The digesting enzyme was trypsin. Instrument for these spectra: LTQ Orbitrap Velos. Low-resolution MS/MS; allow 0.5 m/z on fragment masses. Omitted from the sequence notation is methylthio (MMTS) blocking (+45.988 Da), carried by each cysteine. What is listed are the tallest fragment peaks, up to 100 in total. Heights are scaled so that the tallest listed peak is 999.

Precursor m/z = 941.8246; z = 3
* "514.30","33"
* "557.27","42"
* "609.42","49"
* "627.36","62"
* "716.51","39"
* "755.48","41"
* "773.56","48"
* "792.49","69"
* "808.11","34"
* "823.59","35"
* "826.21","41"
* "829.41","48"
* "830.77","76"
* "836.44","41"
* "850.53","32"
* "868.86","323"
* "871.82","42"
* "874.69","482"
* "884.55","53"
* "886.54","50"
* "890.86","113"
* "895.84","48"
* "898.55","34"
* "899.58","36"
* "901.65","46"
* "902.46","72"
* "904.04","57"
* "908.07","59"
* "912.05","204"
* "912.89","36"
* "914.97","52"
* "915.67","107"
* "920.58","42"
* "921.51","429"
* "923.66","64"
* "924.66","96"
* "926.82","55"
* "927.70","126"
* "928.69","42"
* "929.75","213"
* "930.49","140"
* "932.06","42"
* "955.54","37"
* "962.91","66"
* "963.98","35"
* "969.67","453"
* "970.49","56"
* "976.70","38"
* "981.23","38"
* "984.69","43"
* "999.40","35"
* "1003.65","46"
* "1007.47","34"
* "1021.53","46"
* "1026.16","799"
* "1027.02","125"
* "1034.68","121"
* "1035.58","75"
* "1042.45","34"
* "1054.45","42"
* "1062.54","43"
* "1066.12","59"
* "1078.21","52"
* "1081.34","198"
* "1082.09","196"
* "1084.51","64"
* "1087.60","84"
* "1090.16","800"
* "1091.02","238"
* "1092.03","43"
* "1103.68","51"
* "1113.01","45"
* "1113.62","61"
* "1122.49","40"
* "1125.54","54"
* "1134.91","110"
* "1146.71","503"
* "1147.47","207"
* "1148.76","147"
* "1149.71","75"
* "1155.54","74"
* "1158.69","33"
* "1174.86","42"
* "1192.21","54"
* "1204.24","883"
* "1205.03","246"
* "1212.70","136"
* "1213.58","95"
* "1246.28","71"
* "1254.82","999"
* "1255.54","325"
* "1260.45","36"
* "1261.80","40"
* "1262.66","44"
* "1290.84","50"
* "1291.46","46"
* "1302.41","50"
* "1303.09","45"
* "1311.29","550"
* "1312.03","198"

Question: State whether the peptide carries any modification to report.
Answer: No, nothing to report.

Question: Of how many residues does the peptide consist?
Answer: A total of 23 residues.

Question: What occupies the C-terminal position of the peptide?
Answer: Lysine, K.

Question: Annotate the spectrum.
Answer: 792.49 [y6]; 874.69 [y21^3+]; 886.54 [b8]; 912.05 [y14^2+]; 969.67 [y15^2+]; 1026.16 [y16^2+]; 1042.45 [y8]; 1090.16 [y17^2+]; 1146.71 [y18^2+]; 1155.54 [y9]; 1204.24 [y19^2+]; 1254.82 [y20^2+]; 1311.29 [y21^2+]

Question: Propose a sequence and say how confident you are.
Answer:
* TTLTDLQLDYLDLYLIHWPQAYK, 99%

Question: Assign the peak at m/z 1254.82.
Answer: The ion y20^2+ gives the peak at m/z 1254.82; it corresponds to the last 20 residues (TDLQLDYLDLYLIHWPQAYK), charge 2+.

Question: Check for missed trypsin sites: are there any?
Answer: No, none.

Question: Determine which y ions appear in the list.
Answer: y6, y8, y9, y14, y15, y16, y17, y18, y19, y20 and y21.